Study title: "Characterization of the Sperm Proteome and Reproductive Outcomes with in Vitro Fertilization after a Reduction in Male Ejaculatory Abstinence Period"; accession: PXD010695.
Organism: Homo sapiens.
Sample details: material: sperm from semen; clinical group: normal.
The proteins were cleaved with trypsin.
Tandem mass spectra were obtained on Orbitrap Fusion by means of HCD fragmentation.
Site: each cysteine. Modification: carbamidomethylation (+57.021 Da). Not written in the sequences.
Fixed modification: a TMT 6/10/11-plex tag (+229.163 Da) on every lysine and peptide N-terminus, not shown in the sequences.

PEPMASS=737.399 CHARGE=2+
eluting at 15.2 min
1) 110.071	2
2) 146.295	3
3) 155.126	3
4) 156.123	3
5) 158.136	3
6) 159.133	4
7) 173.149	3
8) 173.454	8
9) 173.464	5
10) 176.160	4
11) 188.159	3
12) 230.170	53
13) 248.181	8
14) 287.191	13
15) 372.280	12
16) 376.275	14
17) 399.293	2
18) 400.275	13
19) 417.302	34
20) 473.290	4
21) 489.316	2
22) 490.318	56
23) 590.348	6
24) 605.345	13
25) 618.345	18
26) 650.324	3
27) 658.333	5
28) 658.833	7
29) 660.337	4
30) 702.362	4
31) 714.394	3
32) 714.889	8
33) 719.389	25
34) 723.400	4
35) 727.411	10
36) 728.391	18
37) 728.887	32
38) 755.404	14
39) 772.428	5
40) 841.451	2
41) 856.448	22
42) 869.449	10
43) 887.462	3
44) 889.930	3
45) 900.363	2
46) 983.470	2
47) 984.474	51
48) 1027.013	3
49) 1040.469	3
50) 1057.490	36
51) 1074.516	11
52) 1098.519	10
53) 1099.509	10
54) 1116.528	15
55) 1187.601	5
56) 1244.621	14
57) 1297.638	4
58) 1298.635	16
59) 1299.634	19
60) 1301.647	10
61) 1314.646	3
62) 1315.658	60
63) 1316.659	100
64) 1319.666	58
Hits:
- GIW(diox)HNDNK (90%)
Modifications: dioxidation on W3
Chemical formula: C59[13C]8H102N16[15N]2O19
Matched intensity: 50%
Backbone bonds with an ion: 7 of 7
Order not shown by the fragments: none
Fragment assignments:
110.071	H immonium
230.170	whole tag
287.191	b1
372.280	a2
376.275	y1
400.275	b2
473.290	y2-NH3
490.318	y2
590.348	a3
605.345	y3
618.345	b3
702.362	y4-NH3
719.389	y4
727.411	a4
728.391	parent-H2O++
728.887	parent-NH3++
755.404	b4
841.451	a5
856.448	y5
869.449	b5
984.474	b6
1057.490	y6-NH3
1074.516	y6
1098.519	b7
1187.601	y7